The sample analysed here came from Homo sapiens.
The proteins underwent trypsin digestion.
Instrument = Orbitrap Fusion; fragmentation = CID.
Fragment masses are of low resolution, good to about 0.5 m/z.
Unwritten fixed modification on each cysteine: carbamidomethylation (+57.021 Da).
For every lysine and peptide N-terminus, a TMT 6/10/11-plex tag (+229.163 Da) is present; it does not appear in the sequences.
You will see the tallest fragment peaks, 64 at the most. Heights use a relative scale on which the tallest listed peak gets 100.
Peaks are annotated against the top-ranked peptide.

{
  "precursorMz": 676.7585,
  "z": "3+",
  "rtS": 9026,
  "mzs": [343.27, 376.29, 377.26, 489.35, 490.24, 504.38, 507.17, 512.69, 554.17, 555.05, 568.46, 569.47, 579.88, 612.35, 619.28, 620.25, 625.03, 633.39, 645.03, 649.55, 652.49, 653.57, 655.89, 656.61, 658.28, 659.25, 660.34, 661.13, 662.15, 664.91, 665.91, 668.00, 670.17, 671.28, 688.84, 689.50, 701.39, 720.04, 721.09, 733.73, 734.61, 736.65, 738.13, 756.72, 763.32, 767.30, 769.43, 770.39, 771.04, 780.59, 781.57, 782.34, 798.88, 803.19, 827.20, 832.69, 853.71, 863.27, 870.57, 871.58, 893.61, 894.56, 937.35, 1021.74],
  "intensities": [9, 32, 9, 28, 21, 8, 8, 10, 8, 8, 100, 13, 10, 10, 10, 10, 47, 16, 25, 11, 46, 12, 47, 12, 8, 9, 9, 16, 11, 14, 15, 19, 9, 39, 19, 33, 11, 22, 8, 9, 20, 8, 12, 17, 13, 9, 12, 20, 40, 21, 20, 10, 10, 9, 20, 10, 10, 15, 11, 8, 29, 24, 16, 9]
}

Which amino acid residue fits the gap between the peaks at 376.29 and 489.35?
Gap of 113.06 observed, consistent with residue mass 113.08 for leucine or isoleucine (L/I).

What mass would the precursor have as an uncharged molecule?
By the relation M = (m/z − 1.00728) × 3, M is 2027.254 Da.

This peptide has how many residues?
Number of residues: 13.

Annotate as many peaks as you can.
376.29  y1+
489.35  y2+
652.49  y3+
780.59  y4+
893.61  y5+
1021.74  y6+
579.88  y7++
736.65  y10++
343.27  b1+
870.57  b6+
504.38  b7++
568.46  b8++
625.03  b9++
827.20  b12++
377.26  y1+ 13C
653.57  y3+ 13C

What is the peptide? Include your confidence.
ITILVTHQLQYLK
ID confidence: almost certain